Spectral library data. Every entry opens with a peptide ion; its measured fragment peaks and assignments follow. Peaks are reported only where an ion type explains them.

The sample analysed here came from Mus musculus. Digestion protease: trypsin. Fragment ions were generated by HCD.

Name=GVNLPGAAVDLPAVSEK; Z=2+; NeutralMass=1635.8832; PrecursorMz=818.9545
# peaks
129.10; 37 a2
147.11; 4 y1
155.08; 8 internal PG
157.10; 31 b2
169.10; 8 internal PA
200.14; 15 internal NL-CO
226.12; 21 internal PGA
228.14; 5 internal NL
243.14; 4 a3
268.17; 6 internal LPG
271.14; 100 b3
286.14; 3 internal AVD
297.16; 14 internal PGAA
339.21; 9 internal LPGA
356.23; 14 a4
363.19; 12 y3
384.23; 6 b4
396.22; 11 internal PGAAV
462.26; 4 y4
463.27; 4 b5-H2O
511.25; 9 internal PGAAVD
630.35; 29 y6
743.43; 10 y7
858.45; 8 y8
957.52; 5 y9
1157.62; 6 b13-H2O
$$$$
Posterior probability: 99%